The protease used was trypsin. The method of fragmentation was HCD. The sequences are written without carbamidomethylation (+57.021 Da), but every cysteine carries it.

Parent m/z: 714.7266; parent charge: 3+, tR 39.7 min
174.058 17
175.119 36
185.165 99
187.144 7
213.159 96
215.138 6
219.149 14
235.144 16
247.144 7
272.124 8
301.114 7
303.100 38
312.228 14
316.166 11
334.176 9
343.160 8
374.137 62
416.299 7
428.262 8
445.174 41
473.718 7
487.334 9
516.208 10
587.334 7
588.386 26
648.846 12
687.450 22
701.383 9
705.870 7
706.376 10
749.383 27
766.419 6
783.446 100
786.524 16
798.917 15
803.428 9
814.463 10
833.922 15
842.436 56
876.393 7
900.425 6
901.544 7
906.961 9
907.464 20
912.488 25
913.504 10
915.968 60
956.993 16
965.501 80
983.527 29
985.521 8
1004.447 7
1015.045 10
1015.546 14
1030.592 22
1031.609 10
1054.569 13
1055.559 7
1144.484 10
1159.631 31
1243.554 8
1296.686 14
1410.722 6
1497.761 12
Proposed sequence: IVVFSVSNHEEDVVTALKR
Reliability: secure
Lower-ranked matches: none found
Formula: C95H156N26O30 | Monoisotopic mass: 2141.1481 Da | Error: +4.6 ppm | Matched intensity: 63% | Order taken from the database: L17-K18
Peak labels: 175.119 (y_1) | 185.165 (a_2) | 213.159 (b_2) | 219.149 (VF-CO internal) | 247.144 (VF internal) | 312.228 (b_3) | 316.166 (VFS-H2O internal) | 334.176 (VFS internal) | 416.299 (y_3) | 487.334 (y_4) | 588.386 (y_5) | 648.846 (y_11²⁺) | 687.450 (y_6) | 705.870 (y_12²⁺) | 706.376 (y_12²⁺ M+1) | 749.383 (y_13²⁺) | 786.524 (y_7) | 798.917 (y_14²⁺) | 833.922 (y_15-NH3²⁺) | 842.436 (y_15²⁺) | 901.544 (y_8) | 906.961 (y_16-H2O²⁺) | 907.464 (y_16-NH3²⁺) | 915.968 (y_16²⁺) | 956.993 (y_17-NH3²⁺) | 965.501 (y_17²⁺) | 983.527 (b_9) | 1015.045 (y_18²⁺) | 1015.546 (y_18²⁺ M+1) | 1030.592 (y_9) | 1159.631 (y_10) | 1296.686 (y_11) | 1410.722 (y_12) | 1497.761 (y_13)